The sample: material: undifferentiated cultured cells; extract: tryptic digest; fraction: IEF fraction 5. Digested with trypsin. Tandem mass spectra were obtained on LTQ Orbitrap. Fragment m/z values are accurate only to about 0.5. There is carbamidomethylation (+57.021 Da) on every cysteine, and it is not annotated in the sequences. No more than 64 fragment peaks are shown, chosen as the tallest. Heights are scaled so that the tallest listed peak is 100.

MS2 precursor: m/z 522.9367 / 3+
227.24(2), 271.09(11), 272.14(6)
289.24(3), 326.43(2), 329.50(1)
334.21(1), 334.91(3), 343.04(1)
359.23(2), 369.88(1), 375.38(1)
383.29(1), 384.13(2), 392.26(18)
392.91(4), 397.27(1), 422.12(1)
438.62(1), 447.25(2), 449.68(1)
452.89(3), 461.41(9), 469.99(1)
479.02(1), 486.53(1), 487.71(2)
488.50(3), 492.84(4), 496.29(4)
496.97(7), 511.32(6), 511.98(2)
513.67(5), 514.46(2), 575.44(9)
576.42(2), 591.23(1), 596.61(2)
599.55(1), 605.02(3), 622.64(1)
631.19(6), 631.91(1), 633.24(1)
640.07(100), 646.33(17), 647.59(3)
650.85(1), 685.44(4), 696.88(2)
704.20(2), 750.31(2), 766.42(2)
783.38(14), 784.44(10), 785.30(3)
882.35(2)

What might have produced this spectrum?
CKPNNAVHASEALR
Conf.: confident, 99%

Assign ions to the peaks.
359.23 y3; 575.44 y5; 646.33 y6; 783.38 y7; 392.26 y7^2; 640.07 y12^2; 289.24 b2; 685.44 b6; 461.41 b8^2; 496.97 b9^2; 605.02 b11^2; 576.42 y5 isotope